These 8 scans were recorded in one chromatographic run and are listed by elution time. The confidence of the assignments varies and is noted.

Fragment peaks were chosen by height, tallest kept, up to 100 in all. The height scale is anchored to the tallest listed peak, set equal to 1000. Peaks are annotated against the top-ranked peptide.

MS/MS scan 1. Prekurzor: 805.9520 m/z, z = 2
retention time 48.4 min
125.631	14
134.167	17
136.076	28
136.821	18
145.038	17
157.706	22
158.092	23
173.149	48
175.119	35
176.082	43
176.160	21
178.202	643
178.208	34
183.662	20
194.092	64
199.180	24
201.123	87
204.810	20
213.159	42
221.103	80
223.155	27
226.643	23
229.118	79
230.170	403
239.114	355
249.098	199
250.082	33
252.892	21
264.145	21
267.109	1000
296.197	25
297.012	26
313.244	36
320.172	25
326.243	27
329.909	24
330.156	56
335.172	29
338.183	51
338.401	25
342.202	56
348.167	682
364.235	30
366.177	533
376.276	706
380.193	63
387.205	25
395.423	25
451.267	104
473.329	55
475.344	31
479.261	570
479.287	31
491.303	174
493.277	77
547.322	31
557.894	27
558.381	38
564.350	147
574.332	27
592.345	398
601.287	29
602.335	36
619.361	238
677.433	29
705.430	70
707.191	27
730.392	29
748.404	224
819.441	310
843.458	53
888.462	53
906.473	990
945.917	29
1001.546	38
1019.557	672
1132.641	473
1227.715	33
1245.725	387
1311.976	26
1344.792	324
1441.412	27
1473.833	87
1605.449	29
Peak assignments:
m/z 376.28: y1 +K[TMT6plex]
m/z 491.30: y2 +D
m/z 619.36: y3 +Q
m/z 748.40: y4 +E
m/z 819.44: y5 +A
m/z 906.47: y6 +S
m/z 1019.56: y7 +I
m/z 1132.64: y8 +L
m/z 1245.73: y9 +L
m/z 1344.79: y10 +V
m/z 1473.83: y11 +E
m/z 267.11: b2 +HE
m/z 366.18: b3 +V
m/z 479.26: b4 +L
m/z 592.35: b5 +L
m/z 705.43: b6 +I
m/z 602.34: y3-NH3
m/z 730.39: y4-H2O
m/z 888.46: y6-H2O
m/z 1001.55: y7-H2O
m/z 1227.72: y9-H2O
m/z 249.10: b2-H2O
m/z 348.17: b3-H2O
m/z 574.33: b5-H2O
m/z 239.11: a2
m/z 338.18: a3
m/z 451.27: a4
m/z 564.35: a5
m/z 677.43: a6
m/z 201.12: internal IS
m/z 213.16: internal VL
m/z 229.12: internal EV
m/z 326.24: internal VLL
m/z 342.20: internal EVL
m/z 230.17: intact tag
Top candidate: HEVLLISAEQDK[TMT6plex], probability 0.99
Precursor mass error: +1.0 ppm
Explained intensity: 81%
Source protein: Vigilin (Hdlbp, Q8VDJ3)

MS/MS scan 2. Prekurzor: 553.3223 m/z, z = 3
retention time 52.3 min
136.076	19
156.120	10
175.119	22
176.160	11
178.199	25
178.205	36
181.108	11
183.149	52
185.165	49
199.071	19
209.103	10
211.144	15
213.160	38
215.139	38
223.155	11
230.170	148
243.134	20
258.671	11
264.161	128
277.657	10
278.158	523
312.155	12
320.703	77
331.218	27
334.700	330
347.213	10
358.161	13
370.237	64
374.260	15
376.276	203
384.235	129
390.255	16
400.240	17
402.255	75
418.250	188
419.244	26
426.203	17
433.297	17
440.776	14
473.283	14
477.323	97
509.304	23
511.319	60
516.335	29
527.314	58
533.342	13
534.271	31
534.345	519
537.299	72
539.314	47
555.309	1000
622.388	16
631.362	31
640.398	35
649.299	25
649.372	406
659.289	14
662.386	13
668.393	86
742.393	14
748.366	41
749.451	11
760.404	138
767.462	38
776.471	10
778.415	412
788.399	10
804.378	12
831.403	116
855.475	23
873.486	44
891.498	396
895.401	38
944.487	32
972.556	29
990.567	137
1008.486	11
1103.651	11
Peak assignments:
m/z 376.28: y1 +K[TMT6plex]
m/z 477.32: y2 +T
m/z 534.35: y3 +G
m/z 649.37: y4 +D
m/z 778.42: y5 +E
m/z 891.50: y6 +L
m/z 990.57: y7 +V
m/z 1103.65: y8 +I
m/z 331.22: b1 +[TMT6plex]-T
m/z 402.26: b2 +A
m/z 555.31: b3 +H[Oxidation]
m/z 278.16: b3++
m/z 668.39: b4 +I
m/z 334.70: b4++
m/z 767.46: b5 +V
m/z 384.24: b5++
m/z 440.78: b6++ +L
m/z 516.34: y3-H2O
m/z 258.67: y3-H2O++
m/z 631.36: y4-H2O
m/z 760.40: y5-H2O
m/z 873.49: y6-H2O
m/z 972.56: y7-H2O
m/z 537.30: b3-H2O
m/z 749.45: b5-H2O
m/z 374.26: a2
m/z 527.31: a3
m/z 640.40: a4
m/z 185.17: internal IV-CO
m/z 213.16: internal IV
m/z 215.14: internal LE-CO
m/z 243.13: internal LE
m/z 358.16: internal LED
m/z 230.17: intact tag
Top candidate: [TMT6plex]-TAH[Oxidation]IVLEDGTK[TMT6plex], probability 0.35; else other, probability 0.65

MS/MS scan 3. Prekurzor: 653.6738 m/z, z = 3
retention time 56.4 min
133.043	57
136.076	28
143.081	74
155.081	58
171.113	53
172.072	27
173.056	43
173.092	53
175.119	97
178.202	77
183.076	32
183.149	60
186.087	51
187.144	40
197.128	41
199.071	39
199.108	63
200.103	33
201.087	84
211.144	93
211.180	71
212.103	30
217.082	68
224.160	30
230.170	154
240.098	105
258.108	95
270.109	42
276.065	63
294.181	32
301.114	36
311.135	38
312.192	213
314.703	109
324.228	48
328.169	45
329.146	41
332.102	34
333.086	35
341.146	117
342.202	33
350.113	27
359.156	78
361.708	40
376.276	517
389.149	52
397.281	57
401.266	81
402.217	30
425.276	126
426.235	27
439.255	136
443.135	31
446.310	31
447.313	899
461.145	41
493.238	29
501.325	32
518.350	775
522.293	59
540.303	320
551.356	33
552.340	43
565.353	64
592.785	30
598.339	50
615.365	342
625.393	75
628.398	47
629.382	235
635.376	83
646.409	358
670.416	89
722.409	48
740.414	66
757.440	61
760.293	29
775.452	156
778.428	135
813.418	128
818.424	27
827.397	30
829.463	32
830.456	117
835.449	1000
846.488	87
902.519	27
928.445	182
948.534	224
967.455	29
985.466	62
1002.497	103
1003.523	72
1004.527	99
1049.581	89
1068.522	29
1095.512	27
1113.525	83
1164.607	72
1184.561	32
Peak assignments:
m/z 376.28: y1 +K[TMT6plex]
m/z 447.31: y2 +A
m/z 224.16: y2++
m/z 518.35: y3 +A
m/z 646.41: y4 +Q
m/z 775.45: y5 +E
m/z 846.49: y6 +A
m/z 199.11: b2 +TP
m/z 312.19: b3 +L
m/z 425.28: b4 +I
m/z 540.30: b5 +D
m/z 813.42: b7 +LC[Carbamidomethyl]
m/z 928.45: b8 +D
m/z 985.47: b9 +G
m/z 1113.53: b10 +Q
m/z 1184.56: b11 +A
m/z 501.33: y3-NH3
m/z 628.40: y4-H2O
m/z 629.38: y4-NH3
m/z 757.44: y5-H2O
m/z 829.46: y6-NH3
m/z 294.18: b3-H2O
m/z 522.29: b5-H2O
m/z 635.38: b6-H2O
m/z 967.46: b9-H2O
m/z 1095.51: b10-H2O
m/z 171.11: a2
m/z 397.28: a4
m/z 143.08: internal AA
m/z 173.06: internal DG
m/z 173.09: internal AE-CO
m/z 183.08: internal AE-H2O
m/z 183.15: internal PL-CO
m/z 186.09: internal GQ
m/z 200.10: internal QA
m/z 201.09: internal AE
m/z 211.14: internal PL
m/z 240.10: internal EQ-H2O
m/z 258.11: internal EQ
m/z 276.07: internal C[Carbamidomethyl]D
m/z 301.11: internal DGQ
m/z 311.14: internal QAE-H2O
m/z 324.23: internal PLI
m/z 329.15: internal QAE
m/z 333.09: internal C[Carbamidomethyl]DG
m/z 342.20: internal LID
m/z 389.15: internal DLC[Carbamidomethyl]
m/z 439.26: internal PLID
m/z 461.15: internal C[Carbamidomethyl]DGQ
m/z 552.34: internal PLIDL
m/z 133.04: imm C(cam)
m/z 230.17: intact tag
Top candidate: TPLIDLC[Carbamidomethyl]DGQAEQAAK[TMT6plex], probability 0.99
Precursor mass error: +0.7 ppm
Explained intensity: 60%
Source protein: Constitutive coactivator of PPAR-gamma-like protein 1 (FAM120A, Q6A0A9)

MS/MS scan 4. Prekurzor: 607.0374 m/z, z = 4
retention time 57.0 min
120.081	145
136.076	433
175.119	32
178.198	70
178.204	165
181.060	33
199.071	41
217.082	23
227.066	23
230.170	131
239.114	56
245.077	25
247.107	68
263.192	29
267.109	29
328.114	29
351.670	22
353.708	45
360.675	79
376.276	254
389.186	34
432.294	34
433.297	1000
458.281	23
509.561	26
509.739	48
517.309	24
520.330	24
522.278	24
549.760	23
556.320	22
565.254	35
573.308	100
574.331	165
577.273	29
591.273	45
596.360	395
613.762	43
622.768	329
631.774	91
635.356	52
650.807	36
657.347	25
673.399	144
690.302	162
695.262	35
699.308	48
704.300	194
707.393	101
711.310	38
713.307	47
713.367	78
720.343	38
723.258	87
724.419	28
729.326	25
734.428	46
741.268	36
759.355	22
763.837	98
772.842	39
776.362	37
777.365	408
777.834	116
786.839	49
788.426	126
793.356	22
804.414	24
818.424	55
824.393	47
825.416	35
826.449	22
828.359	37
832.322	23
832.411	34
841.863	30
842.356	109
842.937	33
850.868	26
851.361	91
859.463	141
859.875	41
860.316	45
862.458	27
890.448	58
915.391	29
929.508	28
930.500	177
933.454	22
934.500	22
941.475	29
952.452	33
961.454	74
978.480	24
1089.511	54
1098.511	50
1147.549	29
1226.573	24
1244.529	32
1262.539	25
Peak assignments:
m/z 376.28: y1 +K[TMT6plex]
m/z 433.30: y2 +G
m/z 596.36: y3 +Y
m/z 724.42: y4 +Q
m/z 842.94: y11++
m/z 245.08: b2 +ED
m/z 741.27: b6
m/z 1262.54: b10
m/z 631.77: b10++
m/z 713.31: b11++ +Y
m/z 786.84: b12++ +F
m/z 851.36: b13++ +E
m/z 915.39: b14++ +Q
m/z 707.39: y4-NH3
m/z 227.07: b2-H2O
m/z 328.11: b3-H2O
m/z 723.26: b6-H2O
m/z 860.32: b7-H2O
m/z 565.25: b9-H2O++
m/z 1244.53: b10-H2O
m/z 622.77: b10-H2O++
m/z 704.30: b11-H2O++
m/z 777.83: b12-H2O++
m/z 842.36: b13-H2O++
m/z 217.08: a2
m/z 239.11: internal EH-CO
m/z 267.11: internal EH
m/z 522.28: internal HLRD
m/z 120.08: imm F
m/z 136.08: imm Y
m/z 230.17: intact tag
Top candidate: EDTEEHHLRDYFEQYGK[TMT6plex], probability 0.99
Precursor mass error: +0.8 ppm
Explained intensity: 51%
Source protein: Heterogeneous nuclear ribonucleoprotein A1 (Hnrnpa1, P49312)

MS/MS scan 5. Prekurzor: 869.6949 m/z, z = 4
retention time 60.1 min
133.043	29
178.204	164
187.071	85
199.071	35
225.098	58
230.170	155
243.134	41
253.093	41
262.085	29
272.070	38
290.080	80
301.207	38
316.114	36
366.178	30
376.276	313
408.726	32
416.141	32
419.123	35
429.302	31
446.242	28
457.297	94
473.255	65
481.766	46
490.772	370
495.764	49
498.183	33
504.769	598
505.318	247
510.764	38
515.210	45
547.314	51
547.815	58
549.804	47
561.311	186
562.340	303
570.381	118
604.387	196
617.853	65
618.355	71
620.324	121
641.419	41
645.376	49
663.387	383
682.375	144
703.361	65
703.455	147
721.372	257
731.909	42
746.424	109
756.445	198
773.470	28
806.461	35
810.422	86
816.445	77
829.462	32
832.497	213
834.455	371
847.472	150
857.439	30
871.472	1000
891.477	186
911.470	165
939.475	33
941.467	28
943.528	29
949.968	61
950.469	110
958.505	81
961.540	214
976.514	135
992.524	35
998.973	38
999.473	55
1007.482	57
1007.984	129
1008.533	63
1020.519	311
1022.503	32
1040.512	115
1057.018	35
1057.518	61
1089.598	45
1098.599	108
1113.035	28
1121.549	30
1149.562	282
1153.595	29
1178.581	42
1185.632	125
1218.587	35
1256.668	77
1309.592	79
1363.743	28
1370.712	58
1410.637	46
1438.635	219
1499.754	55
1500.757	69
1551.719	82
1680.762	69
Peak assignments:
m/z 376.28: y1 +K[TMT6plex]
m/z 505.32: y2 +E
m/z 604.39: y3 +V
m/z 703.46: y4 +V
m/z 832.50: y5 +E
m/z 961.54: y6 +E
m/z 1098.60: y7 +H
m/z 549.80: y7++
m/z 1185.63: y8 +S
m/z 1256.67: y9 +A
m/z 1370.71: y10 +N
m/z 1499.75: y11 +E
m/z 949.97: y15++
m/z 1007.48: y16++ +N[Deamidated]
m/z 1057.02: y17++ +V
m/z 301.21: b1 +[TMT6plex]-A
m/z 457.30: b3 +GV
m/z 570.38: b4 +L
m/z 641.42: b5 +A
m/z 756.45: b6 +D
m/z 871.47: b7 +D
m/z 1008.53: b8 +H
m/z 504.77: b8++
m/z 561.31: b9++ +L
m/z 617.85: b10++ +I
m/z 1363.74: b11 +E
m/z 682.38: b11++
m/z 731.91: b12++ +V
m/z 939.48: b16++
m/z 943.53: y6-H2O
m/z 620.32: y9-NH3++
m/z 998.97: y16-NH3++
m/z 495.76: b8-H2O++
m/z 429.30: a3
m/z 187.07: internal AD
m/z 225.10: internal SH
m/z 243.13: internal IE
m/z 253.09: internal DH
m/z 366.18: internal DHL
m/z 416.14: internal N[Deamidated]GEN
m/z 230.17: intact tag
m/z 618.36: b10++ isotope
m/z 950.47: y15++ isotope
m/z 999.47: y16-NH3++ isotope
m/z 1007.98: y16++ isotope
m/z 1057.52: y17++ isotope
m/z 1500.76: y11 isotope
Top candidate: [TMT6plex]-AGVLADDHLIEVN[Deamidated]GENVENASHEEVVEK[TMT6plex], probability 0.85; else [TMT6plex]-AGVLADDHLIEVNGEN[Deamidated]VENASHEEVVEK[TMT6plex], probability 0.10
Precursor mass error: -0.4 ppm
Explained intensity: 52%
Source protein: Na(+)/H(+) exchange regulatory cofactor NHE-RF3 (Pdzk1, Q9JIL4)

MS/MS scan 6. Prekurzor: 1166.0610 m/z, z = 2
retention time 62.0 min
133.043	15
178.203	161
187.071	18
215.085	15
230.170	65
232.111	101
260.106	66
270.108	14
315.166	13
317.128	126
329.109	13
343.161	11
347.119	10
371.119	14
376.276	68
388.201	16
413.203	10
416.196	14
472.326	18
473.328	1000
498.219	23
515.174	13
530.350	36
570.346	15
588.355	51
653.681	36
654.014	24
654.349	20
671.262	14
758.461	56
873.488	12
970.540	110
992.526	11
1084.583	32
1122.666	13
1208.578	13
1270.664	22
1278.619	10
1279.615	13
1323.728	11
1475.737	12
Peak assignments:
m/z 376.28: y1 +K[TMT6plex]
m/z 473.33: y2 +P
m/z 588.36: y3 +D
m/z 758.46: y5 +GI
m/z 873.49: y6 +D
m/z 970.54: y7 +P
m/z 1084.58: y8 +N
m/z 1270.66: y9 +W
m/z 260.11: b2 +C[Carbamidomethyl]V
m/z 317.13: b3 +G
m/z 416.20: b4 +V
m/z 570.35: y3-H2O
m/z 133.04: a1
m/z 232.11: a2
m/z 388.20: a4
m/z 187.07: internal GE
m/z 270.11: internal PDG
m/z 343.16: internal GVGE
m/z 347.12: internal SDGS
m/z 498.22: internal PDGID
m/z 230.17: intact tag
Top candidate: C[Carbamidomethyl]VGVGESDGSIWNPDGIDPK[TMT6plex], probability 0.99
Precursor mass error: +1.0 ppm
Explained intensity: 80%
Source protein: Glutamate dehydrogenase 1, mitochondrial (Glud1, P26443)

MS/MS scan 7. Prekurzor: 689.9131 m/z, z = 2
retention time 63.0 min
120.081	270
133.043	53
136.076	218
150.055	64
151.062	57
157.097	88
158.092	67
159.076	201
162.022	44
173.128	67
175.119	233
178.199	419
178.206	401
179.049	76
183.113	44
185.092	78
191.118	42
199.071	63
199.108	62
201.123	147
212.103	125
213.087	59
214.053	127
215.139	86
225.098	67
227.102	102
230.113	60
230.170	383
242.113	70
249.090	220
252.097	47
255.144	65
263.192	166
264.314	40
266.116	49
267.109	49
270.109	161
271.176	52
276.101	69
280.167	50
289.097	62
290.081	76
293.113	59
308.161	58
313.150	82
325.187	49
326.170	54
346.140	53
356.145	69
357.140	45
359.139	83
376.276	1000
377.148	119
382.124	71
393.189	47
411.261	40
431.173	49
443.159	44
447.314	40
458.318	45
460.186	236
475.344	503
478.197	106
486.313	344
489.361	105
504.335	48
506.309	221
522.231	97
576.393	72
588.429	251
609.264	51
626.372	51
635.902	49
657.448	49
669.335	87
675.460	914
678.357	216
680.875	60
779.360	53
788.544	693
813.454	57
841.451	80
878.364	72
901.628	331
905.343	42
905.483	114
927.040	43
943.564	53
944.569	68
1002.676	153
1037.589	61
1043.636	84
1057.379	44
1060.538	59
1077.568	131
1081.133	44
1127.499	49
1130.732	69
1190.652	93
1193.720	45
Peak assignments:
m/z 376.28: y1 +K[TMT6plex]
m/z 475.34: y2 +V
m/z 588.43: y3 +L
m/z 675.46: y4 +S
m/z 788.54: y5 +L
m/z 901.63: y6 +L
m/z 1002.68: y7 +T
m/z 1130.73: y8 +Q
m/z 249.09: b2 +TM[Oxidation]
m/z 377.15: b3 +Q
m/z 478.20: b4 +T
m/z 458.32: y2-NH3
m/z 657.45: y4-H2O
m/z 185.09: b2-CH4SO
m/z 313.15: b3-CH4SO
m/z 359.14: b3-H2O
m/z 460.19: b4-H2O
m/z 230.17: intact tag
Top candidate: TM[Oxidation]QTLLSLVK[TMT6plex], probability 0.99
Precursor mass error: +0.9 ppm
Explained intensity: 42%
Source protein: Hypoxanthine-guanine phosphoribosyltransferase (Hprt1, P00493)

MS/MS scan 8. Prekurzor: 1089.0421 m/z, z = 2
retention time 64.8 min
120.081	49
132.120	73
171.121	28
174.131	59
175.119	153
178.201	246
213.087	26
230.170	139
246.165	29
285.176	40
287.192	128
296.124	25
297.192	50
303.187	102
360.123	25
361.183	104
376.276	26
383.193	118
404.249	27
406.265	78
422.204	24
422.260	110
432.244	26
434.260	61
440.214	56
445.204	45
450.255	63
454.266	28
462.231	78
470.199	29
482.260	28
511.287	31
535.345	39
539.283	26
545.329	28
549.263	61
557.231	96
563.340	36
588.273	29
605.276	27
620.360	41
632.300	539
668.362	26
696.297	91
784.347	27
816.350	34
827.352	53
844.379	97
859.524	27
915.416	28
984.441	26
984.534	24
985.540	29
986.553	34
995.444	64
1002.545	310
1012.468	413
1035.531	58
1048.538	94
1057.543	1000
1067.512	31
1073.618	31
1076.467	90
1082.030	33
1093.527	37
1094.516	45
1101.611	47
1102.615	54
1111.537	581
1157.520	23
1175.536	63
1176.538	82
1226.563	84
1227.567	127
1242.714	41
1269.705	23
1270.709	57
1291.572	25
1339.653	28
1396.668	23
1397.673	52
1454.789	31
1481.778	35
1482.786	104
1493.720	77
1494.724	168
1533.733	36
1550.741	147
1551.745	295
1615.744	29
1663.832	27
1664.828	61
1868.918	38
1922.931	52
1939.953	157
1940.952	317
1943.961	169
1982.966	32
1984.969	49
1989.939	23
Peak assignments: no ion series assigned
Top candidate: no confident match

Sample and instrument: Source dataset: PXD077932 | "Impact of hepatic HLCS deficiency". Source species: Mus musculus. Study of how liver-specific loss of the biotin ligase Hlcs, which removes all biotin-dependent carboxylation, changes the liver proteome. Livers of 24 h fasted Hlcs floxed mice injected with eGFP (control) or iCre virus were pooled in one TMT 10-plex set and fractionated into 24 fractions. The sample: run type: fraction series; material: liver; genotype: Hlcs floxed; time: 24 h fasted; tmt mix: eGFP-injected control and iCre-injected Hlcs liver knockout; fraction: 23. Enzymatic digestion was performed using trypsin. Setup: Orbitrap Fusion Lumos, HCD.